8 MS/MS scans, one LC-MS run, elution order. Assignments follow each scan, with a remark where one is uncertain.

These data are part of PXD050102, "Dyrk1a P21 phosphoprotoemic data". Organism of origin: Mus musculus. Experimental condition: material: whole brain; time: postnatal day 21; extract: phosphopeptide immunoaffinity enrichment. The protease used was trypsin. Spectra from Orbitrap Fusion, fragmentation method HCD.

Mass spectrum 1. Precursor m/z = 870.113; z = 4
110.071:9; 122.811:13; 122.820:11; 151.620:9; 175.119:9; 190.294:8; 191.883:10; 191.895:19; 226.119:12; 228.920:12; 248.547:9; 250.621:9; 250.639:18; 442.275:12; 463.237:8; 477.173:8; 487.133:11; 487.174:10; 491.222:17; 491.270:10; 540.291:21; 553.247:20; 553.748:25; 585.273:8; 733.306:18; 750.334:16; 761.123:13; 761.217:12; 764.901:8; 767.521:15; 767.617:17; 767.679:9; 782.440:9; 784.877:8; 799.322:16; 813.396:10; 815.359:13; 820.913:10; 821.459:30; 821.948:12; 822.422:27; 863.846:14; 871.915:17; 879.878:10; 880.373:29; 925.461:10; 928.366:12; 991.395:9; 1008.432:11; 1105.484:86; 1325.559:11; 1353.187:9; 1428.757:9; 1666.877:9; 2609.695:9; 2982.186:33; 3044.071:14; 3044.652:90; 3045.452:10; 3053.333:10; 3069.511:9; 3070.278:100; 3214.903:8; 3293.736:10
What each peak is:
m/z 175.119: y1
m/z 733.306: y6
m/z 880.373: y7
m/z 1008.432: y8
m/z 1105.484: y9
m/z 553.247: y9^2
m/z 442.275: b1
m/z 799.322: b11^2
m/z 863.846: b12^2
m/z 928.366: b13^2
m/z 463.237: b6-H3PO4^2
m/z 585.273: b8-H3PO4^2
m/z 750.334: b11-H3PO4^2
m/z 110.071: imm(H)
m/z 553.748: y9^2 iso1
Likeliest peptide: (tmtpro)-HLGS(ph)EDDETNDEESSTEIPQFSSC(cam)SHR (prob. 90%)
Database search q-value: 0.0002
Order not shown by the fragments: L2-D11, S14-I18, S22-H26

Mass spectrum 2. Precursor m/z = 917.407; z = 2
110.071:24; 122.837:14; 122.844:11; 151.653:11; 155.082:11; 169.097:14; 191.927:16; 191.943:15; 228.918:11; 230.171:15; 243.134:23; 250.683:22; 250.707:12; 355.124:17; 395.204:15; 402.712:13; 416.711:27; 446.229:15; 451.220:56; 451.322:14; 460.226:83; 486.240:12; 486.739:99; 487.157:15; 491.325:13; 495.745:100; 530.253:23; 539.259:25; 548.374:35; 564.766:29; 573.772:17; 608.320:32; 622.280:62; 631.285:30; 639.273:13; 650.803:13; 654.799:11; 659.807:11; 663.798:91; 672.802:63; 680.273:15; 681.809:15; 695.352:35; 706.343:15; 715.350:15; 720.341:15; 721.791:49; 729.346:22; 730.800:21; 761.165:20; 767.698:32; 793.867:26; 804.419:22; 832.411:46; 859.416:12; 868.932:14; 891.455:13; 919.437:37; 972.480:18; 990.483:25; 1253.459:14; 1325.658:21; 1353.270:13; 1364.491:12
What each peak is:
m/z 721.791: y13^2
m/z 608.320: b3
m/z 695.352: b4
m/z 832.411: b5
m/z 919.437: b6
m/z 990.483: b7
m/z 495.745: b7^2
m/z 539.259: b8^2
m/z 680.273: b10^2
m/z 730.800: b11^2
m/z 243.134: y2-H2O
m/z 564.766: y11-H3PO4^2
m/z 672.802: y13-H3PO4^2
m/z 972.480: b7-H2O
m/z 486.739: b7-H2O^2
m/z 530.253: b8-H2O^2
m/z 573.772: b9-H3PO4^2
m/z 631.285: b10-H3PO4^2
m/z 681.809: b11-H3PO4^2
m/z 804.419: a5
m/z 891.455: a6
m/z 110.071: imm(H)
Likeliest peptide: (tmtpro)-SSESHSASS(ph)DTIEL (prob. 65%); (tmtpro)-SSESHSAS(ph)SDTIEL (prob. 30%)
Same sequence; the site is what is uncertain.

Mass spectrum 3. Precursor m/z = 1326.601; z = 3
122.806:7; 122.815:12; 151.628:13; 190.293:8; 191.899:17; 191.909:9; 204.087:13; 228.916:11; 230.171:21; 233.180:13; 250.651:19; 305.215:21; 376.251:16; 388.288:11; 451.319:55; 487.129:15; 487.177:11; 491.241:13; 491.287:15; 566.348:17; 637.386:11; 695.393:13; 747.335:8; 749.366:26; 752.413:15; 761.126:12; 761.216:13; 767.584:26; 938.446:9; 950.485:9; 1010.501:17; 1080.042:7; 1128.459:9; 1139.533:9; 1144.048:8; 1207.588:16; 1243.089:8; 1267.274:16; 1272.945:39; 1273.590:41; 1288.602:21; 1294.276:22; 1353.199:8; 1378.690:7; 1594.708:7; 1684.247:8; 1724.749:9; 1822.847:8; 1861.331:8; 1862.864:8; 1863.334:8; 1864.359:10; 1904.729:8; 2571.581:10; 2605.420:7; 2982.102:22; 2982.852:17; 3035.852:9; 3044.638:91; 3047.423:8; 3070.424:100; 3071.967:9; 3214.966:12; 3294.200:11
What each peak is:
m/z 451.319: y1
m/z 566.348: y2
m/z 695.393: y3
m/z 1010.501: y6
m/z 1139.533: y7
m/z 376.251: b1
m/z 749.366: b4
m/z 950.485: b11^2
m/z 1207.588: b16^2
m/z 1594.708: y11-H3PO4
m/z 305.215: whole tag
Likeliest peptide: (tmtpro)-AEEDM(ox)DDVLEK(tmtpro)GEAEQS(ph)EEEGEEEDK(tmtpro) (prob. 90%)
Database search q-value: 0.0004
Order not shown by the fragments: E2-D4, M5-K11, G12-Q16, S17-E19, G21-E23

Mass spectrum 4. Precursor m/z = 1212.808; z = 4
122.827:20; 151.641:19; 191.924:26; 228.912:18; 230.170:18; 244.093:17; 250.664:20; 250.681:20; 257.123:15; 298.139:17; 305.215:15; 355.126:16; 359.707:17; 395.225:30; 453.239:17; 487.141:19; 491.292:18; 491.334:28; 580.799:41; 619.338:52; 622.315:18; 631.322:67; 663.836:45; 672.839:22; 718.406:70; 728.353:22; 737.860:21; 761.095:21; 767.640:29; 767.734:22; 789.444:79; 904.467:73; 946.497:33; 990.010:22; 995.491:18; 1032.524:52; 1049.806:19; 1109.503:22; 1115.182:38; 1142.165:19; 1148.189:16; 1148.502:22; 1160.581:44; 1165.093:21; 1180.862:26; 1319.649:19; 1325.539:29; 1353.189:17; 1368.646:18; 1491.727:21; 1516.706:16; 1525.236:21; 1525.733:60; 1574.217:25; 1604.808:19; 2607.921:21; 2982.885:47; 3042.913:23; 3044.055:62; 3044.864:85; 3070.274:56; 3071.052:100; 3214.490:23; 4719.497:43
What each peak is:
m/z 1049.806: y22^3
m/z 619.338: b3
m/z 718.406: b4
m/z 789.444: b5
m/z 904.467: b6
m/z 1032.524: b7
m/z 1160.581: b8
m/z 1491.727: b11
m/z 1604.808: b12
m/z 995.491: y12-H3PO4^2
m/z 298.139: PAE internal
m/z 305.215: whole tag
Likeliest peptide: (tmtpro)-QADVADQQTTELPAENGETENQSPAS(ph)EEEK(tmtpro)EAK(tmtpro)S(ph)D (prob. 75%); (tmtpro)-QADVADQQTTELPAENGETENQS(ph)PASEEEK(tmtpro)EAK(tmtpro)S(ph)D (prob. 10%); anything else (prob. 15%)
Same sequence; the site is what is uncertain.

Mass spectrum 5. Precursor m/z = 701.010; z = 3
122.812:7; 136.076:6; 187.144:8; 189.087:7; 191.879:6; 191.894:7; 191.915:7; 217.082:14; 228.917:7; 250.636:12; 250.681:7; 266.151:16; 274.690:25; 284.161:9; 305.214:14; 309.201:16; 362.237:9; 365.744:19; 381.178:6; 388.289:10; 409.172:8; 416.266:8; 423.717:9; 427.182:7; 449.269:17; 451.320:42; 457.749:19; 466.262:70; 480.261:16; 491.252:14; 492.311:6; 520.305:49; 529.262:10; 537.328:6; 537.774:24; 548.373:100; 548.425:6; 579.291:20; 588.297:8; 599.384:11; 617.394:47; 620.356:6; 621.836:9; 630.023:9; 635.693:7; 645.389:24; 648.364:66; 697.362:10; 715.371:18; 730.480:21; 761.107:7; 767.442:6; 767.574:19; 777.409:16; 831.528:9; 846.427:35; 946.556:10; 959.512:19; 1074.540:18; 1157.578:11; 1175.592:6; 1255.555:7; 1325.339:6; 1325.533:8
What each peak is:
m/z 451.320: y1
m/z 548.373: y2
m/z 274.690: y2^2
m/z 715.371: y3
m/z 362.237: b1
m/z 449.269: b2
m/z 520.305: b3
m/z 648.364: b4
m/z 777.409: b5
m/z 617.394: y3-H3PO4
m/z 697.362: y3-H2O
m/z 309.201: y3-H3PO4^2
m/z 730.480: y4-H3PO4
m/z 365.744: y4-H3PO4^2
m/z 831.528: y5-H3PO4
m/z 416.266: y5-H3PO4^2
m/z 946.556: y6-H3PO4
m/z 846.427: b6-H3PO4
m/z 959.512: b7-H3PO4
m/z 1074.540: b8-H3PO4
m/z 1175.592: b9-H3PO4
m/z 1255.555: b9-H2O
m/z 492.311: a3
m/z 189.087: DT-CO internal
m/z 217.082: DT internal
m/z 305.214: whole tag
Likeliest peptide: (tmtpro)-GSAQES(ph)LDTIS(ph)PK(tmtpro) (prob. 99%)
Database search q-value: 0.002
Order not shown by the fragments: S6-I10

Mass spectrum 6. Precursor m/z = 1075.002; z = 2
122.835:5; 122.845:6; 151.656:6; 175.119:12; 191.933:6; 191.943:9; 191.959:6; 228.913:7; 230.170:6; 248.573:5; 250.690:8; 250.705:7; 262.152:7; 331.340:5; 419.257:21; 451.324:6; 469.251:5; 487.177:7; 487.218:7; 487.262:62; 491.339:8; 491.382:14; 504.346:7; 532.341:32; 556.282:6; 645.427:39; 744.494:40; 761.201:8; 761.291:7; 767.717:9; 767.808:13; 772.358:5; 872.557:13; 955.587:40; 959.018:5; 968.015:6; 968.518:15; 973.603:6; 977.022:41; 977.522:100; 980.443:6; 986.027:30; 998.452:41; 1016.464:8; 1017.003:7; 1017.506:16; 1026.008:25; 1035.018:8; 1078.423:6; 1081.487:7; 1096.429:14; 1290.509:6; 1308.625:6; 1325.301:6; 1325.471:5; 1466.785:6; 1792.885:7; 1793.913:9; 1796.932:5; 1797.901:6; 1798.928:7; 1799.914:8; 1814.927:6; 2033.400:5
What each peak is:
m/z 175.119: y1
m/z 262.152: y2
m/z 487.262: y4
m/z 1096.429: y9
m/z 419.257: b1
m/z 532.341: b2
m/z 645.427: b3
m/z 744.494: b4
m/z 872.557: b5
m/z 469.251: y4-H2O
m/z 556.282: y5-H3PO4
m/z 772.358: y7-H3PO4
m/z 998.452: y9-H3PO4
m/z 1078.423: y9-H2O
m/z 955.587: b6-H3PO4
m/z 504.346: a2
m/z 1026.008: parent-H3PO4^2
Likeliest peptide: (tmtpro)-NILVQT(ph)PESES(ph)PQSR (prob. 98%)
Order not shown by the fragments: P7-S11, P12-Q13

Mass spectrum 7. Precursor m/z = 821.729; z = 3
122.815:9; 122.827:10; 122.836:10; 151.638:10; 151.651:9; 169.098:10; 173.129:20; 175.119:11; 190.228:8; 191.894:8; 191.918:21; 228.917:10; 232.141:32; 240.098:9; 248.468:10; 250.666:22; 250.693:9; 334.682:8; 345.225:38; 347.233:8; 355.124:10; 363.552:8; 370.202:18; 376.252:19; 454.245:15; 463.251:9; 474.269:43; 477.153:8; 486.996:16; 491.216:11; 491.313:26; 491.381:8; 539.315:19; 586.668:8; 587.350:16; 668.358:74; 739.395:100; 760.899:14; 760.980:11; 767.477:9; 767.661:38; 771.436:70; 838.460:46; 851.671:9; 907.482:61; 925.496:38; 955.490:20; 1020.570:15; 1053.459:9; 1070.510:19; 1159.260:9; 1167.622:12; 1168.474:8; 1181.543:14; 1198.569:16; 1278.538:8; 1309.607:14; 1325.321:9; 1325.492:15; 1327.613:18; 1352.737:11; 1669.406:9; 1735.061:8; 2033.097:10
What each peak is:
m/z 175.119: y1
m/z 232.141: y2
m/z 345.225: y3
m/z 474.269: y4
m/z 587.350: y5
m/z 771.436: y7
m/z 1053.459: y9
m/z 376.252: b1
m/z 539.315: b2
m/z 668.358: b3
m/z 739.395: b4
m/z 838.460: b5
m/z 925.496: b6
m/z 1167.622: b8
m/z 955.490: y9-H3PO4
m/z 1070.510: y10-H3PO4
m/z 1198.569: y11-H3PO4
m/z 1278.538: y11-H2O
m/z 1327.613: y12-H3PO4
m/z 907.482: b6-H2O
m/z 1020.570: b7-H2O
Likeliest peptide: (tmtpro)-AYEAVSIEQDDS(ph)PSLELGR (prob. 99%)
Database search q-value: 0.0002
Order not shown by the fragments: I7-E8, Q9-D10, D11-S12, P13-S14

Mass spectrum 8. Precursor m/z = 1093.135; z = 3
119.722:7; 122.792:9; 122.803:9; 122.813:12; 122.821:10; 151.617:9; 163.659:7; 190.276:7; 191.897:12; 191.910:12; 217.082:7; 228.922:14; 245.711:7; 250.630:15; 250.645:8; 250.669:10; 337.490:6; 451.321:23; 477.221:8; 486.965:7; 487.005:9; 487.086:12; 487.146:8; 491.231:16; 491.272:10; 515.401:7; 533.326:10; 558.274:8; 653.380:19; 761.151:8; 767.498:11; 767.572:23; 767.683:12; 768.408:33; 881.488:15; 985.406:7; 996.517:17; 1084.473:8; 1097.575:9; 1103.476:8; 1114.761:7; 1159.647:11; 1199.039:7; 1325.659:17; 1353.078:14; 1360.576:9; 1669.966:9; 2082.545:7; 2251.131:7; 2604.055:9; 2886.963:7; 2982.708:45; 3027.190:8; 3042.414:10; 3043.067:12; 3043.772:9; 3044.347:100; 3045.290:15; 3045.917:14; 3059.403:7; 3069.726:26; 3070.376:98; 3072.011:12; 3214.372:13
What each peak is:
m/z 451.321: y1
m/z 653.380: y3
m/z 768.408: y4
m/z 881.488: y5
m/z 996.517: y6
m/z 1097.575: y7
m/z 533.326: b2
m/z 1360.576: b9-H3PO4
Likeliest peptide: (tmtpro)-LDSM(ox)S(ph)S(ph)VEEDDYDTLTDIDSDK(tmtpro) (prob. 40%); (tmtpro)-LDS(ph)M(ox)SS(ph)VEEDDYDTLTDIDSDK(tmtpro) (prob. 20%); (tmtpro)-LDS(ph)M(ox)S(ph)SVEEDDYDTLTDIDSDK(tmtpro) (prob. 20%); anything else (prob. 20%)
Same sequence; the site is what is uncertain.